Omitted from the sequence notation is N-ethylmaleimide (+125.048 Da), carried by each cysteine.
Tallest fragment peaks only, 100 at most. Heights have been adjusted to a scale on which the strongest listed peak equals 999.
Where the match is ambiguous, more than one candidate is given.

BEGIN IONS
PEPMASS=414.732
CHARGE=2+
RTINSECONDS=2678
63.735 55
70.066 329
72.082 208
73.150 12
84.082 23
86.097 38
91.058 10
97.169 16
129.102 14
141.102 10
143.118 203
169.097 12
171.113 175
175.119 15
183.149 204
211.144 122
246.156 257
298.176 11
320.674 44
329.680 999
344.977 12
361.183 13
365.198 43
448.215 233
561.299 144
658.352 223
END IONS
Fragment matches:
y(1)	175.119
y(2)	246.156
y(3)	361.183
y(4)	448.215
y(5)	561.299
y(6)	658.352
y(6)^2	329.680
y(7)^2	365.198
b(2)	171.113
y(6)-H2O^2	320.674
a(2)	143.118
int AP-CO	141.102
int AP	169.097
int PL-CO	183.149
int PL	211.144
int PLS	298.176
imm(P)	70.066
imm(V)	72.082
imm(L/I)	86.097
Candidates, best first: {"VAPLSDAR": "99%"}
Modifications: none | Backbone bonds with an ion: 7 of 7 | Protein: Filamin-A (cher, Q9VEN1) | Protein positions: 447-454

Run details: organism=Drosophila melanogaster. Sample conditions: strain: S2R+; material: cells; genotype: control knockdown (lacZ dsRNA). The digest was prepared with trypsin. For these measurements the instrument was Q Exactive Plus and fragmentation was done by HCD.